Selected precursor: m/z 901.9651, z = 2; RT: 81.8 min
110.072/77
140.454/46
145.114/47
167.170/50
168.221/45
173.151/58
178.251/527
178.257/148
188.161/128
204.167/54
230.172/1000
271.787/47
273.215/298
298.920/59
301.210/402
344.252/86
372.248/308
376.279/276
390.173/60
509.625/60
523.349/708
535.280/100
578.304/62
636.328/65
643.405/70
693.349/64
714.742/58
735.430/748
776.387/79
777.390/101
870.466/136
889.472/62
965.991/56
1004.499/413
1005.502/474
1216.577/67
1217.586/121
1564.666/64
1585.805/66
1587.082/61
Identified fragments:
* 376.279 = y1 +K(+229.16)
* 523.349 = y2 +F
* 735.430 = y4 +PD
* 301.210 = b1 +(+229.16)-A
* 372.248 = b2 +A
* 535.280 = b3 +M(+31.99)
* 636.328 = b4 +T
* 693.349 = b5 +G
* 776.387 = b6-CH4SO
* 889.472 = b7-CH4SO
* 1004.499 = b8-CH4SO
* 1216.577 = b10-CH4SO
* 273.215 = a1
* 344.252 = a2
* 230.172 = cleaved tag
* 1005.502 = b8-CH4SO iso1
Call: (+229.16)-AAM(+31.99)TGM(+15.99)LDPDFK(+229.16)
Confidence in the match: good
Calculated monoisotopic mass: 1801.8996 Da
Explained intensity: 70%
Backbone bonds with an ion: 8 of 11
Measured neutral mass: 1801.916 Da
Stretches of unproven order: M6-D8, P9-D10

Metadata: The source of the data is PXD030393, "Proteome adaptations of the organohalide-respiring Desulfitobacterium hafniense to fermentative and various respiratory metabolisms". The biological source of the sample is Desulfitobacterium hafniense DCB-2. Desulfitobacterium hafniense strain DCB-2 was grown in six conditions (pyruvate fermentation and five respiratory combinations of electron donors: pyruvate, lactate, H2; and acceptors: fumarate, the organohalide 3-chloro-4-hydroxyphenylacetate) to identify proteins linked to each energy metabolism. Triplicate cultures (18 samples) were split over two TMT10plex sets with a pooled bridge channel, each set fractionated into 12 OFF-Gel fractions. The sample: strain: DCB-2; material: cells; extract: OFF-Gel peptide fraction; fraction: 01. For digestion, trypsin was used. Acquisition: HCD on Orbitrap Fusion Lumos.